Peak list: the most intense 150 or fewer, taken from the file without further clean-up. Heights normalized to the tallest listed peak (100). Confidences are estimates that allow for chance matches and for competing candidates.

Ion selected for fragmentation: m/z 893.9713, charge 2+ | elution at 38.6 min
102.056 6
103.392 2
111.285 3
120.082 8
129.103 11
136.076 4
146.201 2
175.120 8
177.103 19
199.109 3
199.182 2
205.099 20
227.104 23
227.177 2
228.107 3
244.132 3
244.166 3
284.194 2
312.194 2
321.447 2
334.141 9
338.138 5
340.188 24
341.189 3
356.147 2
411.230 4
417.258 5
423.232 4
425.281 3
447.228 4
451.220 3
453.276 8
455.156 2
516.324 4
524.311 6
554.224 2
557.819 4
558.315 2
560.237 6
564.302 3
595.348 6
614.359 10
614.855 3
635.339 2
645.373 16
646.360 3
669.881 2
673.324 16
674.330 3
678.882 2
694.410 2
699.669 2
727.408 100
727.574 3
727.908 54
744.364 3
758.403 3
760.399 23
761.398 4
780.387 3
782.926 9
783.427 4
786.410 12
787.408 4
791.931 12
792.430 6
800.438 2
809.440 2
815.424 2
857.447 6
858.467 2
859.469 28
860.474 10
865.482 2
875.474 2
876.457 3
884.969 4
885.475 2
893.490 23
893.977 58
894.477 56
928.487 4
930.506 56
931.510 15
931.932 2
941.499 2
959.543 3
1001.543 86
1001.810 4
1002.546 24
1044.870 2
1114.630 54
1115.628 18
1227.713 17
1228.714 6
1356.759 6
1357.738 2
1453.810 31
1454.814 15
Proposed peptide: GFEPELLAAVDEVNKR
Assignment confidence: almost certain
PTMs: none | Chemical formula: C79H127N21O26 | Mass error: +1.1 ppm | From protein: UDP-glucose 6-dehydrogenase (C3Y92_12650, A0A4P6I2H5) | Observed mass: 1785.928 Da | Order not fixed by the main ion series: G1-F2, N14-K15
Assignments: y1 = 175.12, y3 = 417.26, y4 = 516.32, y5 = 645.37, y6 = 760.40, y7 = 859.47, y8 = 930.51, y9 = 1001.54, y10 = 1114.63, y10^2+ = 557.82, y11 = 1227.71, y11^2+ = 614.36, y12 = 1356.76, y12^2+ = 678.88, y13 = 1453.81, y13^2+ = 727.41, y14^2+ = 791.93, b2 = 205.10, b3 = 334.14, b5 = 560.24, b6 = 673.32, b7 = 786.41, b8 = 857.45, b9 = 928.49, y12-18^2+ = 669.88, y14-18^2+ = 782.93, a2 = 177.10, p-18^2+ = 884.97, p^2+ = 893.98, internal-EP-28 = 199.11, internal-LL-28 = 199.18, internal-EP = 227.10, internal-LL = 227.18, internal-EPE-18 = 338.14, internal-PEL = 340.19, internal-EPE = 356.15, internal-PELL = 453.28, internal-PELLA = 524.31, internal-PELLAA = 595.35, imm E = 102.06, imm F = 120.08, internal-EP iso1 = 228.11, internal-PEL iso1 = 341.19, y11^2+ iso1 = 614.86, b6 iso1 = 674.33, y13^2+ iso1 = 727.91, y6 iso1 = 761.40, y14-18^2+ iso1 = 783.43, b7 iso1 = 787.41, y14^2+ iso1 = 792.43, y7 iso1 = 860.47, p-18^2+ iso1 = 885.48, p^2+ iso1 = 894.48, y8 iso1 = 931.51, y9 iso1 = 1002.55, y10 iso1 = 1115.63, y11 iso1 = 1228.71, y13 iso1 = 1454.81

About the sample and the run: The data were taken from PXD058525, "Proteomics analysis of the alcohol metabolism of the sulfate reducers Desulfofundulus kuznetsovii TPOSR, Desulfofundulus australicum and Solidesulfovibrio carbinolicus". Digestion was done with trypsin. For these measurements the instrument was Orbitrap Exploris 480 and fragmentation was done by HCD.